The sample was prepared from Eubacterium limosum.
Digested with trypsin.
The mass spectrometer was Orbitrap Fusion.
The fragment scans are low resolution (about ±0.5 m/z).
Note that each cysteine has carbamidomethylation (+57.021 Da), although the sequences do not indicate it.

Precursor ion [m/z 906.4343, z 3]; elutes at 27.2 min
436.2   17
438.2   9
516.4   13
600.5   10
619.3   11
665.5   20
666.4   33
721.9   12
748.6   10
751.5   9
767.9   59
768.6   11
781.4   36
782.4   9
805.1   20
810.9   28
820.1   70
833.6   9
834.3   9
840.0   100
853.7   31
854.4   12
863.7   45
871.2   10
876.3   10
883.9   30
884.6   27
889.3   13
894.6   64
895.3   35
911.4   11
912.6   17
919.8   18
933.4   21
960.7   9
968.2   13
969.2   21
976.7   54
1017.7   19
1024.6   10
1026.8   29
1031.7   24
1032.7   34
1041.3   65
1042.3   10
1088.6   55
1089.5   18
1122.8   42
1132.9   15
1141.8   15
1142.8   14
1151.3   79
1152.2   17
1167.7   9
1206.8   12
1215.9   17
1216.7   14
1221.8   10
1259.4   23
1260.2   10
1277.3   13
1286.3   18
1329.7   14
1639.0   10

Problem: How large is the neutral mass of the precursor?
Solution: 2716.281 Da, i.e. (m/z − 1.00728) × 3.

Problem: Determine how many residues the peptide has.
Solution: Its length is 24 residues.

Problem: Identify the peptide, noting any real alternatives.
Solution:
1) EASEGYENAKPVILQGHLDMVCEK - high, 99%

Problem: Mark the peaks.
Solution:
  436.2 y3
  516.4 y8^2+
  619.3 b6-H2O
  665.5 y11^2+
  666.4 y5
  721.9 y12^2+
  751.5 b14^2+
  767.9 y20^3+
  781.4 y6
  782.4 y6 isotope
  810.9 y21^3+ or y14-H2O^2+
  820.1 y14^2+
  840.0 y22^3+
  863.7 y23^3+
  883.9 y15^2+
  894.6 y7
  912.6 b17^2+
  919.8 y16^2+
  933.4 b9-H2O
  969.2 b18^2+
  976.7 y17^2+
  1017.7 b19-H2O^2+
  1026.8 b19^2+
  1031.7 y8
  1041.3 y18^2+
  1088.6 y9
  1089.5 y9 isotope
  1122.8 y19^2+
  1132.9 b21-H2O^2+
  1141.8 b21^2+
  1151.3 y20^2+
  1206.8 y21-H2O^2+
  1215.9 y21^2+
  1216.7 y10
  1221.8 b22^2+
  1259.4 y22^2+
  1277.3 b23-H2O^2+
  1329.7 y11
  1639.0 y14